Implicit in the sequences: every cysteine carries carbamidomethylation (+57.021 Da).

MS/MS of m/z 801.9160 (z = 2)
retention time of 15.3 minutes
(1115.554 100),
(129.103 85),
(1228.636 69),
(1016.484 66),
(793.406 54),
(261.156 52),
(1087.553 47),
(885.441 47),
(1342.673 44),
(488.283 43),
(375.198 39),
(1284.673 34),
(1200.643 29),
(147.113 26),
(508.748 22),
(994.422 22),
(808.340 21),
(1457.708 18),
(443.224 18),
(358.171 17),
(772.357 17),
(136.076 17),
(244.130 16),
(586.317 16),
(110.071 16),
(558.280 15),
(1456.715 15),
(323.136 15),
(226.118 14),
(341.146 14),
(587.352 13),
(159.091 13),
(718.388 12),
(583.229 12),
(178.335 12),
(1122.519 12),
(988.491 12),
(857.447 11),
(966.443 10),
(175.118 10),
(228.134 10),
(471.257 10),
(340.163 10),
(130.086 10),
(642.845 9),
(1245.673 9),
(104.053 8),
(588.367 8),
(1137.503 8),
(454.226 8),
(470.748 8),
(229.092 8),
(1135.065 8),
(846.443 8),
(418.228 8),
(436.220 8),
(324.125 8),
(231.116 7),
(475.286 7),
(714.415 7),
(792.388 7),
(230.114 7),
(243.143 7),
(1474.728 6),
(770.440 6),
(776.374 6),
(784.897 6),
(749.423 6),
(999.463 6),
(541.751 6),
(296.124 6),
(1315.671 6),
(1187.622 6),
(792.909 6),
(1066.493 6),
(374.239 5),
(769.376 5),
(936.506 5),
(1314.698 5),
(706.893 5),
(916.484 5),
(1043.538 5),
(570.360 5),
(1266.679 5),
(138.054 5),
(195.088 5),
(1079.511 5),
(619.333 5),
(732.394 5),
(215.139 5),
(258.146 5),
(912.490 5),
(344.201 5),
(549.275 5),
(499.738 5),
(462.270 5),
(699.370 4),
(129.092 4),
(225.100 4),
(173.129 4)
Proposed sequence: TQEREQIMVLNNK (prob. 99%)
Mods: none | Theoretical neutral mass: 1601.8195 Da | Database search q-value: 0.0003 | Observed mass: 1601.817 Da
Annotated peaks: 147.113 is y1, 261.156 is y2, 375.198 is y3, 488.283 is y4, 587.352 is y5, 718.388 is y6, 230.114 is b2, 772.357 is b6, 885.441 is b7, 443.224 is b7²⁺, 1016.484 is b8, 508.748 is b8²⁺, 1115.554 is b9, 558.280 is b9²⁺, 1228.636 is b10, 1342.673 is b11, 1456.715 is b12, 129.103 is y1-H2O, 130.086 is y1-NH3, 243.143 is y2-H2O, 244.130 is y2-NH3, 358.171 is y3-NH3, 471.257 is y4-NH3, 341.146 is b3-H2O, 999.463 is b8-NH3, 499.738 is b8-H2O²⁺, 549.275 is b9-H2O²⁺, 857.447 is a7, 988.491 is a8, 1087.553 is a9, 1200.643 is a10, 792.909 is prec-H2O²⁺, 793.406 is prec-NH3²⁺, 228.134 is LN internal, 229.092 is NN internal, 231.116 is MV internal, 344.201 is IMV internal, 104.053 is imm(M), 1457.708 is b12+i

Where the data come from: The protein sample was treated with trypsin for digestion. Mass spectrometer used: Q Exactive.